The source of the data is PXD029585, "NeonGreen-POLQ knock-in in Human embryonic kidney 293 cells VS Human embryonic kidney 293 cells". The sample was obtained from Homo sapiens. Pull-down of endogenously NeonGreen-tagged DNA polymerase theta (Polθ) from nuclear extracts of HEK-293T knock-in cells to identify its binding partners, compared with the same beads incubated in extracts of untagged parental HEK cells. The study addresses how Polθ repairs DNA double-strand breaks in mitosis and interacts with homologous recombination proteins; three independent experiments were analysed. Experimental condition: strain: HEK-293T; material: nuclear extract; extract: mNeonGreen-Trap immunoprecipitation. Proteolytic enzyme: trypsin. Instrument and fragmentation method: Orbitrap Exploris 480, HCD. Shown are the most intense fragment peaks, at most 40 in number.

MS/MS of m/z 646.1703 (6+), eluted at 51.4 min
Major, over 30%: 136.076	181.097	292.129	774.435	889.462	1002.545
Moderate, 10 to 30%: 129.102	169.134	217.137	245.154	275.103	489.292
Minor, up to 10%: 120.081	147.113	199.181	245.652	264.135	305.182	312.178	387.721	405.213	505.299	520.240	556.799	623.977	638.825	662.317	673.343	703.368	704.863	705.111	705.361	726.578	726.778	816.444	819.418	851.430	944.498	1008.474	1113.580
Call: LMLLEKDVNPGGKEETPGQRPAVTETHQLAELNEK
Probability: 60%
Other contenders: nothing close
Observed mass: 3870.978 Da
Ions assigned:
y1-H2O	129.102
y1	147.113
a2	217.137
y6	703.368
y7	816.444
y8	944.498